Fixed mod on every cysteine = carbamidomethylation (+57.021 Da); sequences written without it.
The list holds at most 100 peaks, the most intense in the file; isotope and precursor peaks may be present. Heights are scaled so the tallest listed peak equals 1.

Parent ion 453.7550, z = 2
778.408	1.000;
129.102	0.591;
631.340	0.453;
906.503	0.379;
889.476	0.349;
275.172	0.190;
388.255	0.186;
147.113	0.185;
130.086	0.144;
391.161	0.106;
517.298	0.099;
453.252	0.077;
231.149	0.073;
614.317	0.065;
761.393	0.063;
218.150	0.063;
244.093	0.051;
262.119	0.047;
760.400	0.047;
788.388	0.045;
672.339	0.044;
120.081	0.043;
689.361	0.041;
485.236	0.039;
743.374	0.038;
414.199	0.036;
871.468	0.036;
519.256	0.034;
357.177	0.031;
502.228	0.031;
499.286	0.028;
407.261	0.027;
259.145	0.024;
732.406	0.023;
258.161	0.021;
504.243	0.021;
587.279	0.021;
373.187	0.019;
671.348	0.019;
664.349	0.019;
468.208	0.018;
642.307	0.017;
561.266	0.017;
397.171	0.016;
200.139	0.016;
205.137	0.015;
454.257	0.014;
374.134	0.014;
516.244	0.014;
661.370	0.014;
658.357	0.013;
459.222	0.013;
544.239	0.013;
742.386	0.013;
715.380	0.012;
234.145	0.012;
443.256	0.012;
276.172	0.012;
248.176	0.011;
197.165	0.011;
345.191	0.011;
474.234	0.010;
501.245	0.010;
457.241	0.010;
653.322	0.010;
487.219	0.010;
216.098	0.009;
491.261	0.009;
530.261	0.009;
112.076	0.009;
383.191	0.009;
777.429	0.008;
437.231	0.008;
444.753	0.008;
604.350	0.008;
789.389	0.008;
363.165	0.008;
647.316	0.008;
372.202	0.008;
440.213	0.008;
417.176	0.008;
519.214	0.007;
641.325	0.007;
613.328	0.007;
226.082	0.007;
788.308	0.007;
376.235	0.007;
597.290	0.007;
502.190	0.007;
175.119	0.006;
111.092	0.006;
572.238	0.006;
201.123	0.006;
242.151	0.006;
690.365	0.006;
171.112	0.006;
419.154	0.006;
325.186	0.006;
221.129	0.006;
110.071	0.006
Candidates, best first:
1. KFNELGAK [99%]
Mods: none
Calculated mass: 905.4971 Da
Mass error: -1.8 ppm
Matched intensity: 78%
Bonds covered: 7 of 7
Measured neutral mass: 905.495 Da
Ion assignments:
147.113  y1
218.150  y2
275.172  y3
388.255  y4
517.298  y5
631.340  y6
778.408  y7
276.172  b2
519.256  b4
689.361  b6
760.400  b7
129.102  y1-H2O
130.086  y1-NH3
200.139  y2-H2O
201.123  y2-NH3
499.286  y5-H2O
613.328  y6-H2O
614.317  y6-NH3
258.161  b2-H2O
259.145  b2-NH3
372.202  b3-H2O
373.187  b3-NH3
501.245  b4-H2O
502.228  b4-NH3
671.348  b6-H2O
672.339  b6-NH3
742.386  b7-H2O
743.374  b7-NH3
248.176  a2
491.261  a4
661.370  a6
732.406  a7
444.753  p-H2O 2+
906.503  p
171.112  int. LG
216.098  int. NE-CO
226.082  int. NE-H2O
242.151  int. LGA
244.093  int. NE
262.119  int. FN
357.177  int. NEL
391.161  int. FNE
414.199  int. NELG
504.243  int. FNEL
120.081  imm. F
690.365  b6 iso1

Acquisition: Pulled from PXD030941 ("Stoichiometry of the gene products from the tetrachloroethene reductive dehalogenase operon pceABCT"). Proteins were digested with trypsin. Recorded on Orbitrap Exploris 480.